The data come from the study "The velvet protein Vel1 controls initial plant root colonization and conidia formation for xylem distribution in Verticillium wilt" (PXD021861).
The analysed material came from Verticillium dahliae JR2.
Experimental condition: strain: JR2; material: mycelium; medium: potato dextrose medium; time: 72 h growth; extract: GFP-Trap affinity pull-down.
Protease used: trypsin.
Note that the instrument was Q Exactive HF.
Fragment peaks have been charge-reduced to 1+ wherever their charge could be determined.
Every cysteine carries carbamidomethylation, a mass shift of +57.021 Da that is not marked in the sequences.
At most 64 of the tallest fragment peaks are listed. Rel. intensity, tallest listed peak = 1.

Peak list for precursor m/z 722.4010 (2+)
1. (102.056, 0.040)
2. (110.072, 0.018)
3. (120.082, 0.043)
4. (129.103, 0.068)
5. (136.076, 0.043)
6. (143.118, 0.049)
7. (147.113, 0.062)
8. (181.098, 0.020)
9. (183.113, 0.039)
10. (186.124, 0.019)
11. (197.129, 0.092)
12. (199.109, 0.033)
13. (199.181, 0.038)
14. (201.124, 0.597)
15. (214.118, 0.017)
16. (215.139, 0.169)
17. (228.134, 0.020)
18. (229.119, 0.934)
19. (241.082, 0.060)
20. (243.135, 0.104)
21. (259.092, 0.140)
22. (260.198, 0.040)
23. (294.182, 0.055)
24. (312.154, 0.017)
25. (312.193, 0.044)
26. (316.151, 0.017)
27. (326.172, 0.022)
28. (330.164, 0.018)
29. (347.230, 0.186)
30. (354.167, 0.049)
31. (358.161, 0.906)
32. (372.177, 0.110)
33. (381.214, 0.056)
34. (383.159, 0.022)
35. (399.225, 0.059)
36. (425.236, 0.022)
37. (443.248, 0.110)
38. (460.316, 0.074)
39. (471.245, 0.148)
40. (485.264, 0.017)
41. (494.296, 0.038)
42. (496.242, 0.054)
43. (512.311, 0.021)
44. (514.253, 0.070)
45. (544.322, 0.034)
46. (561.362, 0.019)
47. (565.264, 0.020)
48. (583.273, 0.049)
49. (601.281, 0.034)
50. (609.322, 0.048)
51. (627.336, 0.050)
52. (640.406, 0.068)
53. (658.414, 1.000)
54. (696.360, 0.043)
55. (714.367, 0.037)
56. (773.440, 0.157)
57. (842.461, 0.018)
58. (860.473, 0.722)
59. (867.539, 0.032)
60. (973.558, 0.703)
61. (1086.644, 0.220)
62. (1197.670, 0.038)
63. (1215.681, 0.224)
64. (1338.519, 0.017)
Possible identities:
1) VEEIISDPTLSLK | secure
Modified residues: none
Calculated monoisotopic mass: 1442.7868 Da
Error: +0.4 ppm
Intensity explained: 89%
Bond coverage: 11 of 12
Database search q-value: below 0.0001
Neutral mass: 1442.787 Da
Residues whose order the peaks leave open: V1-E2
Peak labels: 102.056 -> Imm-E | 129.103 -> y1-H2O | 147.113 -> y1 | 181.098 -> int. PT-H2O | 197.129 -> int. TL-H2O | 199.109 -> int. PT | 201.124 -> a2 | 215.139 -> int. TL | 229.119 -> b2 | 241.082 -> int. EE-H2O | 243.135 -> int. EI | 259.092 -> int. EE | 260.198 -> y2 | 294.182 -> int. PTL-H2O | 312.193 -> int. PTL | 316.151 -> int. ISD | 330.164 -> a3 | 347.230 -> y3 | 354.167 -> int. EEI-H2O | 358.161 -> b3 | 372.177 -> int. EEI | 399.225 -> int. PTLS | 443.248 -> a4 | 460.316 -> y4 | 471.245 -> b4 | 485.264 -> int. EEII | 512.311 -> int. PTLSL | 561.362 -> y5 | 640.406 -> y6-H2O | 658.414 -> y6 | 773.440 -> y7 | 842.461 -> y8-H2O | 860.473 -> y8 | 973.558 -> y9 | 1086.644 -> y10 | 1197.670 -> y11-H2O | 1215.681 -> y11